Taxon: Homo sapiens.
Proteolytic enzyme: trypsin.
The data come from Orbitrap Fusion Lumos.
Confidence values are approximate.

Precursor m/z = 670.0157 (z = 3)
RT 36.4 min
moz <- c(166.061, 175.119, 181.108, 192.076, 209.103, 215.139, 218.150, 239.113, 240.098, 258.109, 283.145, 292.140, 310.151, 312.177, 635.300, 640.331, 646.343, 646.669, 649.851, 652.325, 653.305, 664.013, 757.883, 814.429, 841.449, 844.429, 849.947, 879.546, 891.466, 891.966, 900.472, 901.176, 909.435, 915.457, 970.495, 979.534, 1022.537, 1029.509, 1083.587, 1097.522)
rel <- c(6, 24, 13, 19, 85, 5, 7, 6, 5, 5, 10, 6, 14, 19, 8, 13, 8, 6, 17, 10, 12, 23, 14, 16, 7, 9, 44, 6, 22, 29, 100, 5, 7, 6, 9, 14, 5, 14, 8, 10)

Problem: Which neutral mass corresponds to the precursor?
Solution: Neutral mass = 3 × (m/z − 1.00728) = 2007.025 Da.

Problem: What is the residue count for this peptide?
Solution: Number of residues: 17.

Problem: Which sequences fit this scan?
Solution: AHTALSEYRPILSQEHR (0.99)

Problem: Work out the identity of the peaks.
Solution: 175.119 (y_1); 312.177 (y_2); 979.534 (y_8); 649.851 (y_10²⁺); 757.883 (y_12²⁺); 814.429 (y_13²⁺); 849.947 (y_14²⁺); 900.472 (y_15²⁺); 209.103 (b_2); 310.151 (b_3); 1029.509 (b_9); 891.466 (y_15-H2O²⁺); 891.966 (y_15-NH3²⁺); 292.140 (b_3-H2O); 181.108 (a_2); 664.013 (prec-H2O³⁺); 239.113 (internal HT); 240.098 (internal QE-H2O); 258.109 (internal QE)

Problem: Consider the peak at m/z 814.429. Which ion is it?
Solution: The ion observed at m/z 814.429 is y_13²⁺. It represents the last 13 residues (LSEYRPILSQEHR), charge 2+.

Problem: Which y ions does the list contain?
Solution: y1, y2, y8, y10, y12, y13, y14 and y15.

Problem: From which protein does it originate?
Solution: G-protein coupled receptor 157 (GPR157, Q5UAW9), residues 199 to 215.

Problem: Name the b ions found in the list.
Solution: b2, b3 and b9.